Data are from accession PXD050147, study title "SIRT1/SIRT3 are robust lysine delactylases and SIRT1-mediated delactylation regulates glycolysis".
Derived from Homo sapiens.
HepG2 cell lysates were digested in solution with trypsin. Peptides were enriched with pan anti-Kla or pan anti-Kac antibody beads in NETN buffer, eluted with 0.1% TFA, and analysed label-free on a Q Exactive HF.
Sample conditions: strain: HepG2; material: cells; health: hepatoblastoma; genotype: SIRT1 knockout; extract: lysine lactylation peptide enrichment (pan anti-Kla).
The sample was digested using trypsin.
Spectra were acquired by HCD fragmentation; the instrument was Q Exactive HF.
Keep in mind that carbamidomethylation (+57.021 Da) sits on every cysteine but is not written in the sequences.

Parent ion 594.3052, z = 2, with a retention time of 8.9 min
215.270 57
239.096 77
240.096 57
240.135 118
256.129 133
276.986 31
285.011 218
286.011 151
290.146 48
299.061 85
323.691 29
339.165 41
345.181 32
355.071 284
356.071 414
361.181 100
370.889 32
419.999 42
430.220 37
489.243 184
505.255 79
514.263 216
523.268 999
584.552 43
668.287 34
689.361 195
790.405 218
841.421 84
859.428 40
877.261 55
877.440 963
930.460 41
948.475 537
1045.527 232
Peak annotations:
m/z 523.268: y9^2
m/z 877.440: y7
m/z 948.475: y8
m/z 1045.527: y9
m/z 790.405: y6
m/z 514.263: y9-18^2
m/z 689.361: y5
m/z 489.243: y4
m/z 256.129: int(PAS)
m/z 240.135: b3
m/z 361.181: y3
m/z 290.146: y2
m/z 930.460: y8-18
m/z 859.428: y7-18
m/z 430.220: y7-18^2
m/z 345.181: y5^2
Leading candidate: AAPASTK[+72.0211]QADR (confidence 75%) / another sequence or form (confidence 25%)